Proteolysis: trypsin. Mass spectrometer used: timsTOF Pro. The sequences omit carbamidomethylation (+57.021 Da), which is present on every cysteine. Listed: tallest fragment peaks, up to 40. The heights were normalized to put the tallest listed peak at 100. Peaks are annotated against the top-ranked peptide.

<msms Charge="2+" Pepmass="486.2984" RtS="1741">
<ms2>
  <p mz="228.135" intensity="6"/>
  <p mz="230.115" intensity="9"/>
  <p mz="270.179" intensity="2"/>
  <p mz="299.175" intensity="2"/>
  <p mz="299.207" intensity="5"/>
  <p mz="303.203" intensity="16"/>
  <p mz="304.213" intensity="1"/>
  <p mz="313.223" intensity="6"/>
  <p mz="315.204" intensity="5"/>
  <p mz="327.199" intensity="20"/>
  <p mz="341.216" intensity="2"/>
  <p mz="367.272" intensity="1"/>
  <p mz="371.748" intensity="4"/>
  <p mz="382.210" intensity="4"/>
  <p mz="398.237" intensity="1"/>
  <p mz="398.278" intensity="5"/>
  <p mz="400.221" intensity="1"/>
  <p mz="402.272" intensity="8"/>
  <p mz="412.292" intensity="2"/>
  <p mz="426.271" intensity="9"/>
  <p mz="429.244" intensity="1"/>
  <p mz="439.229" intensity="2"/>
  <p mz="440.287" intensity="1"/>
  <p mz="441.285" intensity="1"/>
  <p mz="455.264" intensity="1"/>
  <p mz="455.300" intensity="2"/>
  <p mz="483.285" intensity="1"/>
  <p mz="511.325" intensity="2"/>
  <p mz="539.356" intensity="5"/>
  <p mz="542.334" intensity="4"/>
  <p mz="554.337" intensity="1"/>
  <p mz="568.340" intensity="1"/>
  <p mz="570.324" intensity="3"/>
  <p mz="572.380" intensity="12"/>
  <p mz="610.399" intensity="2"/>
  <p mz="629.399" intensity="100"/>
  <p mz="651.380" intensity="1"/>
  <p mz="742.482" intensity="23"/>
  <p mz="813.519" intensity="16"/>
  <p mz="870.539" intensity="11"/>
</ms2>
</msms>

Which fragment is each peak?
303.203 (y(3)), 402.272 (y(4)), 572.380 (y(6)), 629.399 (y(7)), 315.204 (y(7) 2+), 742.482 (y(8)), 371.748 (y(8) 2+), 813.519 (y(9)), 870.539 (y(10)), 230.115 (b(3)), 400.221 (b(5)), 570.324 (b(7)), 382.210 (b(5)-H2O), 439.229 (b(6)-H2O), 651.380 (b(8)-H2O), 542.334 (a(7)), 228.135 (internal LGG), 270.179 (internal GIV), 341.216 (internal LGGI)

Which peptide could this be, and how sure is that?
TGALGGIVVGK (firm, 99%)

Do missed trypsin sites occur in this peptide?
None were missed.